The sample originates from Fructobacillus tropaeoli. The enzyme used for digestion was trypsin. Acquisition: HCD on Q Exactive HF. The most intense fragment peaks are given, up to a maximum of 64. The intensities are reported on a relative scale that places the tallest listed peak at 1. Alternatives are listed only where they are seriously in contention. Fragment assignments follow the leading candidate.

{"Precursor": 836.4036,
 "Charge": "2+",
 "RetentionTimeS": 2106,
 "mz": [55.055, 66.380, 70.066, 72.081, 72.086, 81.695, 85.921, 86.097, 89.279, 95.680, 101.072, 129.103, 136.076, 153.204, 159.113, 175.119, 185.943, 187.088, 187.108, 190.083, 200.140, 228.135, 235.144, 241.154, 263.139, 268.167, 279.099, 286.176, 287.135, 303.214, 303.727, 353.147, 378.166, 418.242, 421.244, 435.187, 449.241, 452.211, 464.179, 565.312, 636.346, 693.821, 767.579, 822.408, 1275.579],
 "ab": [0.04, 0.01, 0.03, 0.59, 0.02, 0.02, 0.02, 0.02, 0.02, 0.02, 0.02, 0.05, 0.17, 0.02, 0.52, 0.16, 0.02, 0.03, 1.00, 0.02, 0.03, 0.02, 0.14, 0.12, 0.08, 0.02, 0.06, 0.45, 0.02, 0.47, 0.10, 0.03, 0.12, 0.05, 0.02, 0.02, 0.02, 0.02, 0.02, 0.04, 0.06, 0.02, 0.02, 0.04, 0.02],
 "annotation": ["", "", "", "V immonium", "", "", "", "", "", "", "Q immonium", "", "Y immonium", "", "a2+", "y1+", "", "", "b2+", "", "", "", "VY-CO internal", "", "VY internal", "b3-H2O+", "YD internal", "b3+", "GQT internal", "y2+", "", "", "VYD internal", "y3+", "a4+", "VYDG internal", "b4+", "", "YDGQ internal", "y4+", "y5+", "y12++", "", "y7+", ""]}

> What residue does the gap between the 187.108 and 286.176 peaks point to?
Subtraction gives 99.068, which matches the residue mass of valine (V) (99.068).

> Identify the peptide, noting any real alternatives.
SVVYDGQTGEAFDKR - 99%

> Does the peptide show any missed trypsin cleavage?
1: after K14.

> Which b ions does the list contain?
b2, b3 and b4.